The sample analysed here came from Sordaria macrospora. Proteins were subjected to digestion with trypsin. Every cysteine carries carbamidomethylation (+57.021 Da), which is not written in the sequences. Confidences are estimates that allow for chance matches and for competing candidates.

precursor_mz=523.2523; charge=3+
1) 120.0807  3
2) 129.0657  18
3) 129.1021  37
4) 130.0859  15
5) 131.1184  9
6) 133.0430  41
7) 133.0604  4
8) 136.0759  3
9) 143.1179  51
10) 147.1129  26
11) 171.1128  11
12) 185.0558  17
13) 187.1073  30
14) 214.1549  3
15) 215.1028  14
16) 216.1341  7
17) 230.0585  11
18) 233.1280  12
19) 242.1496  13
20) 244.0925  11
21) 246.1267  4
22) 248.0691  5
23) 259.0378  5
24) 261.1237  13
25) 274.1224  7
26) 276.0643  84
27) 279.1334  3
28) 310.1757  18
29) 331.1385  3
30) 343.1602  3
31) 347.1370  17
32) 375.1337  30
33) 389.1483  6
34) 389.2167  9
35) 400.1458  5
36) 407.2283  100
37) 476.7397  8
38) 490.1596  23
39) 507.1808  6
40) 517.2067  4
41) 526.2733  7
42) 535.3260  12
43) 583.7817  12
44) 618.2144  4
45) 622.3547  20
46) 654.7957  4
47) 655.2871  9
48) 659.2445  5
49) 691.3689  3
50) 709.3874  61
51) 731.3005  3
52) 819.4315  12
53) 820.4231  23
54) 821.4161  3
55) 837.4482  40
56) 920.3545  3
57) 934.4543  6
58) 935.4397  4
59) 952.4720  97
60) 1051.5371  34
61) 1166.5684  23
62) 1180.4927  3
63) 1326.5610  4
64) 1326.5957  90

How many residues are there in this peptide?
14 residues.

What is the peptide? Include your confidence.
AGICDVDQSSKPYK
Estimated probability: 99%
Alternatives: nothing close

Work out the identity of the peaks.
147.1129: y1, 310.1757: y2, 407.2283: y3, 535.3260: y4, 622.3547: y5, 709.3874: y6, 837.4482: y7, 952.4720: y8, 476.7397: y8²⁺, 1051.5371: y9, 526.2733: y9²⁺, 1166.5684: y10, 583.7817: y10²⁺, 1326.5957: y11, 129.0657: b2, 242.1496: b3, 517.2067: b5, 731.3005: b7, 129.1021: y1-H2O, 130.0859: y1-NH3, 389.2167: y3-H2O, 819.4315: y7-H2O, 820.4231: y7-NH3, 934.4543: y8-H2O, 935.4397: y8-NH3, 654.7957: y11-H2O²⁺, 655.2871: y11-NH3²⁺, 214.1549: a3, 143.1179: int(GI-CO), 171.1128: int(GI), 187.1073: int(DV-CO), 215.1028: int(DV), 216.1341: int(SK), 233.1280: int(PY-CO), 244.0925: int(DQ), 246.1267: int(IC-CO), 248.0691: int(CD-CO), 261.1237: int(PY), 274.1224: int(IC), 276.0643: int(CD), 343.1602: int(VDQ), 375.1337: int(CDV), 389.1483: int(ICD), 490.1596: int(CDVD), 133.0430: imm C(cam), 136.0759: imm Y

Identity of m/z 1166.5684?
That's y10 at m/z 1166.5684, in other words the last 10 residues (DVDQSSKPYK), charge 1+.

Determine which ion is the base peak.
You are looking at y3 at m/z 407.2283, which corresponds to the last 3 residues (PYK), charge 1+.

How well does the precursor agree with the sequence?
m/z (calc) = 523.2522; error = +0.2 ppm.

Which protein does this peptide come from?
Pru domain-containing protein (SMACR_05728, A0A8S8ZEJ6), residues 11 to 24.